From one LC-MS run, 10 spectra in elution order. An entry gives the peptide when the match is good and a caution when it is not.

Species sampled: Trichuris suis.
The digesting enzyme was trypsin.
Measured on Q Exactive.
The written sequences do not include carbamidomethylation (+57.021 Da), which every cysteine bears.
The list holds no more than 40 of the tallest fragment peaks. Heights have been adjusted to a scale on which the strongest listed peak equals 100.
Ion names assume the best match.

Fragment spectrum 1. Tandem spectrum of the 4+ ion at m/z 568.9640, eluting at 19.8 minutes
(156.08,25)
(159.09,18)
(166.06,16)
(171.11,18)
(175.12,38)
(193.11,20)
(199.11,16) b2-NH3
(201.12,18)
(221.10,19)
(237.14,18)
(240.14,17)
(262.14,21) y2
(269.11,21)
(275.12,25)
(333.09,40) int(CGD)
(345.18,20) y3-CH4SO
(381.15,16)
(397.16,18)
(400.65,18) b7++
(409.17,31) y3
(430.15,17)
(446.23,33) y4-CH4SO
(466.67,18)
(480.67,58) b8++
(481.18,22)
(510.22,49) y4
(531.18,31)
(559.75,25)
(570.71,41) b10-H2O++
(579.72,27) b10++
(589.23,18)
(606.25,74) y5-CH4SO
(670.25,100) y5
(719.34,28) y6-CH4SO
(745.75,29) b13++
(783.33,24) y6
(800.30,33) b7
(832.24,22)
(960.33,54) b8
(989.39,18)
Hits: {"KSCGHDDCPTCGDICTM(ox)DK": "90%"}

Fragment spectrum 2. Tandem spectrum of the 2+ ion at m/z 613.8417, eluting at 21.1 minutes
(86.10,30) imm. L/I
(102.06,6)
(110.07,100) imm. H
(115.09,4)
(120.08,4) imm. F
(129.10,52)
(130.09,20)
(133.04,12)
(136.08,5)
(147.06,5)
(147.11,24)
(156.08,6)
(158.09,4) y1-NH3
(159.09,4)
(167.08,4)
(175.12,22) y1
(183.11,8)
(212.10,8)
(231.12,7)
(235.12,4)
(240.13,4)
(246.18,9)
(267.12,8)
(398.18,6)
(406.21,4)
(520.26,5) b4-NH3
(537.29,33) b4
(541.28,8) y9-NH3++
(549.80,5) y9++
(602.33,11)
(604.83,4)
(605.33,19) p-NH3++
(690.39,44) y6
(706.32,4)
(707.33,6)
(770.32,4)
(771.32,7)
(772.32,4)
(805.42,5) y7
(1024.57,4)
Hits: {"KHRDPITGFR": "90%"}

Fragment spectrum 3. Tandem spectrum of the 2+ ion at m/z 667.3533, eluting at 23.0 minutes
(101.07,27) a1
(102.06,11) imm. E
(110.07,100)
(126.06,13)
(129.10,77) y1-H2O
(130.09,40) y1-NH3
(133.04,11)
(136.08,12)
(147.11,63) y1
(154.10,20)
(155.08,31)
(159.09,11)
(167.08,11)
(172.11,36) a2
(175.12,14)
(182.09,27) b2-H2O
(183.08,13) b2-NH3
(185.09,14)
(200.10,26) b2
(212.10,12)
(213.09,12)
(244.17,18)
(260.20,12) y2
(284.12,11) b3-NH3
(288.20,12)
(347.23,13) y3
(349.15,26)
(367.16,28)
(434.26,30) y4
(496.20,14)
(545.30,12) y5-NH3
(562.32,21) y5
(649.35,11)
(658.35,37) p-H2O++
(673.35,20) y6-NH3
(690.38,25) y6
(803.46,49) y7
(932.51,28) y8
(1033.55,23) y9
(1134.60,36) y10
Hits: {"QATTELQQSSLK": "99%"}

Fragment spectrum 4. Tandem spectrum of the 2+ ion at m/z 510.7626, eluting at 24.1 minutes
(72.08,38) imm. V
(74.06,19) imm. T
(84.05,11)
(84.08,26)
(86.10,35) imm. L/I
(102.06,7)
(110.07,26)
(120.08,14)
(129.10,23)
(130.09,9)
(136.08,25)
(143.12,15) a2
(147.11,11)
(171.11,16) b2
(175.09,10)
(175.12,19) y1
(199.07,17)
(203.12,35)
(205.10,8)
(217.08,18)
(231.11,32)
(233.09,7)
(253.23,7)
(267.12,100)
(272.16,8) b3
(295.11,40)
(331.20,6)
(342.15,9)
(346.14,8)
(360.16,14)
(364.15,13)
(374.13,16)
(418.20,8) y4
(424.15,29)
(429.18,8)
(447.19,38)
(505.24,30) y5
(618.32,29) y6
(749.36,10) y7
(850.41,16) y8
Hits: {"VATMLSAGDR": "99%"}

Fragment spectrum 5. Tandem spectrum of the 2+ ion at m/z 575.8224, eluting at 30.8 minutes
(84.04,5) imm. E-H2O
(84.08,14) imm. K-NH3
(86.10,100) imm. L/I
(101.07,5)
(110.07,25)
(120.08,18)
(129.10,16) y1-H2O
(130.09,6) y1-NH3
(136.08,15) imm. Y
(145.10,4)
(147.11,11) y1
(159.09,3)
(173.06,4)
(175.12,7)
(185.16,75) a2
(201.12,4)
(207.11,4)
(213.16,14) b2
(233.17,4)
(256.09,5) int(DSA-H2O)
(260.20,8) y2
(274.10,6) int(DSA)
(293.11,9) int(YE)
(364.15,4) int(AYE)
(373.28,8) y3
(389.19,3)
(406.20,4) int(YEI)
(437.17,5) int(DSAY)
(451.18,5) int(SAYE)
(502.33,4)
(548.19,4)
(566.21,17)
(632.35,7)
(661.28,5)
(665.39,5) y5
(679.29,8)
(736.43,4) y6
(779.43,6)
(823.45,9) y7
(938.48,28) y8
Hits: {"VIDSAYEIIK": "99%"}

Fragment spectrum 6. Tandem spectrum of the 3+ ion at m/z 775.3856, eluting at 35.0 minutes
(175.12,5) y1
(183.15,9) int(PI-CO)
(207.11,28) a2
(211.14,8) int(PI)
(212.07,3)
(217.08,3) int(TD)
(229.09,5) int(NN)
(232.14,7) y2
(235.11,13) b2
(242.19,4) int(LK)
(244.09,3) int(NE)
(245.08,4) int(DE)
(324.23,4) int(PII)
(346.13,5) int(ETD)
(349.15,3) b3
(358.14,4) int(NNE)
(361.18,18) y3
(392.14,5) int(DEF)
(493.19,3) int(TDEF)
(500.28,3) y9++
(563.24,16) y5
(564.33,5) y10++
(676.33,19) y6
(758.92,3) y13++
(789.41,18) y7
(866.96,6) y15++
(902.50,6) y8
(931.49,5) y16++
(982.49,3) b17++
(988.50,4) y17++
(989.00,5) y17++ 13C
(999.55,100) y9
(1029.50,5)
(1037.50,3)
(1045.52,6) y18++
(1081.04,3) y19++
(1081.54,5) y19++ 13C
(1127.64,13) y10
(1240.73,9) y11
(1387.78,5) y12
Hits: {"YANNETDEFLKPIILSDEGR": "99%"}

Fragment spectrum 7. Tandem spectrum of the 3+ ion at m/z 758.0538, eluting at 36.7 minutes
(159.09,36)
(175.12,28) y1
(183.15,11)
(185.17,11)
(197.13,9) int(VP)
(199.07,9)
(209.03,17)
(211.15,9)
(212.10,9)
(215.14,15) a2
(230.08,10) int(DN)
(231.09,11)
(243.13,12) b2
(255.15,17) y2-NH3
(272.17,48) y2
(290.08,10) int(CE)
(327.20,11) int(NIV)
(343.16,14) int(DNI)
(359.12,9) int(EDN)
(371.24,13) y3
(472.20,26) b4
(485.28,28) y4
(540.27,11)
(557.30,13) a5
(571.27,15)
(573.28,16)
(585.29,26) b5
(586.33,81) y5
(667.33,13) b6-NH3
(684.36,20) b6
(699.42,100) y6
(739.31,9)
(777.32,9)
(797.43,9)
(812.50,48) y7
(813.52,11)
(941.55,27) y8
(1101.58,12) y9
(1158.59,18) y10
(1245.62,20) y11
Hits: {"IEDNIVITESGCEILTNVPR": "99%"}

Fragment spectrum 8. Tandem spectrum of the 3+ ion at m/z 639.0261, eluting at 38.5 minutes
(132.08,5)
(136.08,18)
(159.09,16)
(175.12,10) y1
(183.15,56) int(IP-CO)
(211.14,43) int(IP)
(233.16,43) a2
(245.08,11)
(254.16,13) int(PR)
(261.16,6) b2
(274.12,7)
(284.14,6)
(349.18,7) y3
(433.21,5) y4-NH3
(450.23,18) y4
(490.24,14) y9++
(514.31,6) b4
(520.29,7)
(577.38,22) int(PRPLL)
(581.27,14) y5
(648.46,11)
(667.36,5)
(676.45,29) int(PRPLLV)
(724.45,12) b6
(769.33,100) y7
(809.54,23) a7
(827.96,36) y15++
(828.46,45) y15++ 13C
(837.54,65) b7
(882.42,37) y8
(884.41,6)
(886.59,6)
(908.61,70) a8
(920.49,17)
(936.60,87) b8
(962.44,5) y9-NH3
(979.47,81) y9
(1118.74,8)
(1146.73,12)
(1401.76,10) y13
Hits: {"FIPRPLLVPLMGMTSSR": "99%"}

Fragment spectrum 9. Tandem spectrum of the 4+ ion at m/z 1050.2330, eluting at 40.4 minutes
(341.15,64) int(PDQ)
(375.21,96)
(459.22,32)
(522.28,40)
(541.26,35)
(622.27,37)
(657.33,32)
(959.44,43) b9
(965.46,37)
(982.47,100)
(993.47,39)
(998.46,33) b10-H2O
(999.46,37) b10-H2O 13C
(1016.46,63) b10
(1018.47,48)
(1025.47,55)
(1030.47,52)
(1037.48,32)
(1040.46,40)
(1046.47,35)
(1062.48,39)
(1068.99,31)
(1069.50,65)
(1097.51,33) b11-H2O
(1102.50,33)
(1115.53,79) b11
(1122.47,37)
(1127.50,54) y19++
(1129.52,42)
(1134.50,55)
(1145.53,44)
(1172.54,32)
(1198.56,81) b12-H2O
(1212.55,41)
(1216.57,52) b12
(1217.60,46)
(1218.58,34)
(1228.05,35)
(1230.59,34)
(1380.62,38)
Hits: {"FATVTHCAAGVTPIM(ox)ANWMSPDQLAQELDDRFPGCM(ox)K": "40%", "FATVTHCAAGVTPIM(ox)ANWM(ox)SPDQLAQELDDRFPGCMK": "10%", "FATVTHCAAGVTPIMANWM(ox)SPDQLAQELDDRFPGCM(ox)K": "5%"}
The peaks do not settle the modification site.

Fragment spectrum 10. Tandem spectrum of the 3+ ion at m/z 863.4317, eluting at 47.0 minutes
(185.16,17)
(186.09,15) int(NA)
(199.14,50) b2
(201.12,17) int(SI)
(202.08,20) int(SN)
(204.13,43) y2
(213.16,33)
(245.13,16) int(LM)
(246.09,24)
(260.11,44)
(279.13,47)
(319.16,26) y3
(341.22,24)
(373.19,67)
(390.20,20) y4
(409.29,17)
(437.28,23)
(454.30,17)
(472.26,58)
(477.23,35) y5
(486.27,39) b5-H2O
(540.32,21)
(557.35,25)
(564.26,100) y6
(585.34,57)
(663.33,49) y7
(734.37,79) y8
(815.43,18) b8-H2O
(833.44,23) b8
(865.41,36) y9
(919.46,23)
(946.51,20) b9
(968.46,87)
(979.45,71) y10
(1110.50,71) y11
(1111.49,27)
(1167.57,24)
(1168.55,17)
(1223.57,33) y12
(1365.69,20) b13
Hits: {"VVFTGSIELFSNALMNMAVSSADGK": "99%"}